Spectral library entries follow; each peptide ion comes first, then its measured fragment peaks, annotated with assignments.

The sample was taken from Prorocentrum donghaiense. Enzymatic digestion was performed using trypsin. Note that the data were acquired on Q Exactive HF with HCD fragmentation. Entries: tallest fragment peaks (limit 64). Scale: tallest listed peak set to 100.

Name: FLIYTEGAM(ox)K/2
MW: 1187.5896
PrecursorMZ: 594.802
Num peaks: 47
101.071 3
110.071 10
120.081 100 immonium F
120.091 5
121.501 2
127.087 3
129.102 25 y1-H2O
130.086 7 y1-NH3
136.075 18 immonium Y
147.112 12 y1
159.092 2
175.118 4
185.165 3
199.180 16 internal LI-CO
213.159 3
219.149 2
220.148 2
227.175 4 internal LI
230.148 4 y2-CH4SO
233.164 96 a2
233.191 2
241.189 2
243.110 3
249.159 10 internal IY-CO
259.109 2
261.159 57 b2
277.153 2 internal IY
294.148 11 y2
304.379 5
358.209 4 y4-CH4SO
359.154 2 internal TEGA
374.242 2 b3
377.527 2
422.205 13 y4
469.567 2
478.265 3
487.249 2 y5-CH4SO
551.244 3 y5
582.297 2
588.295 13 y6-CH4SO
652.299 17 y6
751.363 23 y7-CH4SO
797.349 2 y7-H2O
815.357 23 y7
863.415 2
864.439 19 y8-CH4SO
928.441 10 y8
Probability: 0.99